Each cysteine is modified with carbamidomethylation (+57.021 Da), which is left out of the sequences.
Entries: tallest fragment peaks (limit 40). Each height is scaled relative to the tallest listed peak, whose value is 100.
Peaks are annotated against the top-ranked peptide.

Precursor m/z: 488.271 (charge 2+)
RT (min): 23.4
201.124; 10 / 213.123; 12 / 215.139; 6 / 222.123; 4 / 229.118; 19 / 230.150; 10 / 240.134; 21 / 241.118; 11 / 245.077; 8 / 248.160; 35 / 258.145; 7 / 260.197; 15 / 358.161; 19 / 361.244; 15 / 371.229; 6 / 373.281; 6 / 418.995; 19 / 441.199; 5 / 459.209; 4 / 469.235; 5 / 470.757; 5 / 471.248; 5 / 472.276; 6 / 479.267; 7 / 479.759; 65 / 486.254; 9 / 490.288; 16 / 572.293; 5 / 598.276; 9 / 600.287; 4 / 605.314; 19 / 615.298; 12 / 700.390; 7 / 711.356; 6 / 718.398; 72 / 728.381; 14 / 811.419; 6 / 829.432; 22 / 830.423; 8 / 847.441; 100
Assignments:
ion	m/z
y2 +TK	248.16
y3 +L	361.24
y4 +E	490.29
y5 +D	605.31
y6 +I	718.40
y7 +E	847.44
b2 +KE	258.15
b3 +I	371.23
b4 +D	486.25
b5 +E	615.30
b6 +L	728.38
b7 +T	829.43
y4-H2O	472.28
y6-H2O	700.39
b2-H2O	240.13
b2-NH3	241.12
b5-NH3	598.28
b6-NH3	711.36
b7-H2O	811.42
a2	230.15
precursor-H2O²⁺	479.27
precursor-NH3²⁺	479.76
internal ID-CO	201.12
internal LT	215.14
internal ID	229.12
internal DE	245.08
internal EID	358.16
internal DELT	459.21
Likeliest peptide: KEIDELTK
Certainty: secure, 99%
Mods: none
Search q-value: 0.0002
Source protein: Aspartate--tRNA(Asp/Asn) ligase (aspS, O67589)
Protein's organism: Aquifex aeolicus
Residues the ladder does not order: none

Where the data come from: The sample was taken from Aquifex aeolicus. enzyme=trypsin. Instrument: Q Exactive; fragmentation: HCD.